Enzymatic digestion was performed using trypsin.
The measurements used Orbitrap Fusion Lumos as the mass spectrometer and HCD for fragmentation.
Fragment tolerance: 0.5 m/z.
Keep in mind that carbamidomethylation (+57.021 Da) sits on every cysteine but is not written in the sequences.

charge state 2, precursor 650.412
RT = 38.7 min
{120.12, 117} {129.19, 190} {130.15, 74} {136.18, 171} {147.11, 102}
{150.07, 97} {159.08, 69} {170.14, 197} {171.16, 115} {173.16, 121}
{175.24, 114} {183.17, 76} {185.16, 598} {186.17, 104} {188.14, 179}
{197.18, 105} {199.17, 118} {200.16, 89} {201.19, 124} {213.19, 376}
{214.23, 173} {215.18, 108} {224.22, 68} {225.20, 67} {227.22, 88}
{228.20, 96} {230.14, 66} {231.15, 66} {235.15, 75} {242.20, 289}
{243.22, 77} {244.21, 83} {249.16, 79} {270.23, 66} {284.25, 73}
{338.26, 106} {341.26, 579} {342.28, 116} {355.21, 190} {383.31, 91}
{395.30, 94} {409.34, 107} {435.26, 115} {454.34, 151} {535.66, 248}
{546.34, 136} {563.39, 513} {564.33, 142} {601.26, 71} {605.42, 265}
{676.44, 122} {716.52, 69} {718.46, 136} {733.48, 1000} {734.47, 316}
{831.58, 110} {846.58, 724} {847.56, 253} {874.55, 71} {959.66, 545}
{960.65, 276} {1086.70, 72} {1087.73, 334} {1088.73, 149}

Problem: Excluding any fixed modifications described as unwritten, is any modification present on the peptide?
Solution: No, nothing to report.

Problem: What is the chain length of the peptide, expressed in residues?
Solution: The peptide is 11 residues long.

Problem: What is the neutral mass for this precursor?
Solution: Applying (m/z − 1.00728) × 2 yields 1298.809 Da.

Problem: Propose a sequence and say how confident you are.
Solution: VLQLLGLPYRK [99%]

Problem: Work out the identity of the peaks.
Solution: y1 (147.11) | y4 (563.39) | y5 (676.44) | y6 (733.48) | y7 (846.58) | y8 (959.66) | y9 (1087.73) | b2 (213.19) | b3 (341.26) | b4 (454.34) | y1-H2O (129.19) | y4-NH3 (546.34) | y6-NH3 (716.52) | a2 (185.16) | imm(Y) (136.18) | y4 isotope (564.33) | y6 isotope (734.47) | y7 isotope (847.56) | y8 isotope (960.65) | y9 isotope (1088.73)

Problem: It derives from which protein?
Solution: Serine--tRNA ligase (serS, P0A8L3), residues 315 to 325.

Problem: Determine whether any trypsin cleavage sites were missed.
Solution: 1, located after R10.